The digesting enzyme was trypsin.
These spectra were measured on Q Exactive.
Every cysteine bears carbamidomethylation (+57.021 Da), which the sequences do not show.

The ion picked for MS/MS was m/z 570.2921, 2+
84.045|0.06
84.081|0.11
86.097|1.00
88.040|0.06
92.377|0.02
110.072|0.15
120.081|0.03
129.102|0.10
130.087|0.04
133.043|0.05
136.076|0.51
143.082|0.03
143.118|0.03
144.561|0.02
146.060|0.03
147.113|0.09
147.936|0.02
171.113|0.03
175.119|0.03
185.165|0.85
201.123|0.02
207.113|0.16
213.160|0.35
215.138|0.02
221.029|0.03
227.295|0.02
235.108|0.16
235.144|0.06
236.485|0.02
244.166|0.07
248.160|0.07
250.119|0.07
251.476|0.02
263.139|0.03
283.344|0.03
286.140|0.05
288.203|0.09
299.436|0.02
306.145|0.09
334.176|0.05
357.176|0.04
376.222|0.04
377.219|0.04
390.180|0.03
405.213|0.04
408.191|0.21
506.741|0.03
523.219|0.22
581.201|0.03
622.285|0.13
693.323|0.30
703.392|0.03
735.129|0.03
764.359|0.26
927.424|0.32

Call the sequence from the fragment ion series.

The uncharged mass of the precursor at m/z 570.2921 (2+) is 1138.570 Da.

y series, reading in from the C-terminus, initial value water plus a proton (19.018):
y1 147.113: +128.095 = K
y2 248.160: +101.047 = T
y3 408.191: +160.031 = C(+57.02)
y4 523.219: +115.028 = D
y5 622.285: +99.066 = V
y6 693.323: +71.038 = A
y7 764.359: +71.036 = A
y8 927.424: +163.065 = Y
Whole peptide (MH+) minus the last y ion: 212.15 = a mass that would fit L/I + V

b series, read from the N-terminus, beginning at a proton (1.007):
b2 213.160: +212.153 = a mass that would fit L/I + V
b3 376.222: +163.062 = Y

Putting the steps together: <212.153>YAAVDCTK. This is not a full sequence.

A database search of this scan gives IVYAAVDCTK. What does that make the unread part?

212.153 = IV (calculated 212.152)
The peptide's calculated mass is 1138.569 Da.

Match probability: 99%
What each peak is:
imm(K-NH3): 84.081
imm(L/I): 86.097
imm(D): 88.040
y1-H2O: 129.102
y1-NH3: 130.087
imm(C(cam)): 133.043
imm(Y): 136.076
int AA: 143.082
int AV-CO: 143.118
y1: 147.113
int AV: 171.113
a2: 185.165
int YA-CO: 207.113
b2: 213.160
int YA: 235.108
int VY-CO: 235.144
y2: 248.160
int VY: 263.139
int AVD: 286.140
int YAA: 306.145
int VYA: 334.176
int AAVD: 357.176
b3: 376.222
y3-H2O: 390.180
int VYAA: 405.213
y3: 408.191
y4: 523.219
y5: 622.285
y6: 693.323
y7: 764.359
y8: 927.424